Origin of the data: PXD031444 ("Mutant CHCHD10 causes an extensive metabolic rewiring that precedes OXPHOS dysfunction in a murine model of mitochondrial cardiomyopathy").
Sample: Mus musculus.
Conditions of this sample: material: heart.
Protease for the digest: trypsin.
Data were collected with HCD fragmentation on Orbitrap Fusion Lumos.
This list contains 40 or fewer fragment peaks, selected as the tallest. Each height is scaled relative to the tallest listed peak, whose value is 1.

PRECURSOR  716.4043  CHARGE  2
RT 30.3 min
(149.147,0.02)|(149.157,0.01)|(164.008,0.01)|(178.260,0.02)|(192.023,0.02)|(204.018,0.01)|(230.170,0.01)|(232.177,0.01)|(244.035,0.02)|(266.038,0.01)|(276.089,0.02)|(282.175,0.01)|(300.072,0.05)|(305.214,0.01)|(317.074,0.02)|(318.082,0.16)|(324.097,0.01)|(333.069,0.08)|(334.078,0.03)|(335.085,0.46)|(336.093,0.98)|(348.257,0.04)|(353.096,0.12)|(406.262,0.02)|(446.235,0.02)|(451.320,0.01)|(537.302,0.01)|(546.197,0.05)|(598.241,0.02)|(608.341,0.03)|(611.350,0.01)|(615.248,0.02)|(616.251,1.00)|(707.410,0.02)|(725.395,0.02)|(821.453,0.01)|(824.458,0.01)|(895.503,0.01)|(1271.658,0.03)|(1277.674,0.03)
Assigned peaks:
305.214	whole tag
406.262	b1
451.320	y1
537.302	b2
608.341	b3
611.350	y2
707.410	b4
725.395	y3
821.453	b5
824.458	y4
895.503	y5
Leading candidate: [+304.2071]-TMAVNC[+57.0215]K[+304.2071]
Estimated confidence: very likely
Elemental formula: C48[13C]14H108N12[15N]4O17S2
Theoretical neutral mass: 1430.7871 Da
Precursor mass error: +4.9 ppm
Backbone bonds with an ion: 6 of 6
Organism: Mus musculus
Precursor neutral mass: 1430.794 Da
Residues whose order the peaks leave open: none